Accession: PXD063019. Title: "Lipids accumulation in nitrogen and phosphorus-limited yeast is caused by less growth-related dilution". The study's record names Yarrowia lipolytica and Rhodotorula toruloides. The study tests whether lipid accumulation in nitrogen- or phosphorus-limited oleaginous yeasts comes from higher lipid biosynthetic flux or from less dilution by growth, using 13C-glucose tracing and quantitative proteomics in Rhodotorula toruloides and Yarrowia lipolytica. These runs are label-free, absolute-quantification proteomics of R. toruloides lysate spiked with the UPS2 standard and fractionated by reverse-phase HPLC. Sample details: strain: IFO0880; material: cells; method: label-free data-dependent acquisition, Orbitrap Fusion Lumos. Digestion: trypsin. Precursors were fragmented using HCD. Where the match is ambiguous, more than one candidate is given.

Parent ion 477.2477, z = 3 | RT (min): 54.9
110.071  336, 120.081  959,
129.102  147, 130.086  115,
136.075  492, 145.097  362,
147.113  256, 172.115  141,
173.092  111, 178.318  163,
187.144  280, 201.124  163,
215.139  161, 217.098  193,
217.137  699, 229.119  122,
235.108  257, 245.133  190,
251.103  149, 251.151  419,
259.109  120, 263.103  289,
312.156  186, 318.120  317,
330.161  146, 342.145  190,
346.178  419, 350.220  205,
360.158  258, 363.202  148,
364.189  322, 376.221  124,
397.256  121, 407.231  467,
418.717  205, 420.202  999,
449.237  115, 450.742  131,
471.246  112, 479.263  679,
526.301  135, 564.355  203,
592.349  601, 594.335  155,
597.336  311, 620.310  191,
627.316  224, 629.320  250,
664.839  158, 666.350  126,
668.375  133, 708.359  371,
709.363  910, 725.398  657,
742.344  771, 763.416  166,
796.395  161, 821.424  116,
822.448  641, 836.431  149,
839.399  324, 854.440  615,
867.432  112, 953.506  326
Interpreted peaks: 147.113: y(1), 397.256: y(3), 526.301: y(4), 597.336: y(5), 668.375: y(6), 725.398: y(7), 363.202: y(7) 2+, 854.440: y(8), 953.506: y(9), 263.103: b(2), 129.102: y(1)-H2O, 130.086: y(1)-NH3, 836.431: y(8)-H2O, 418.717: y(8)-H2O 2+, 235.108: a(2), 471.246: precursor-H2O 3+, 110.071: Imm-H, 120.081: Imm-F
First choice: FDTLVQ[Deamidated]GAAEHLK
Confidence: 0.99
Could also be: none found
Modified residues: deamidation on Q6 | Molecular formula: C64H100N16O21 | Calculated monoisotopic mass: 1428.7249 Da | Share of listed intensity explained: 28% | Bond coverage: 9 of 12 | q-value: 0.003 | Measured neutral mass: 1428.721 Da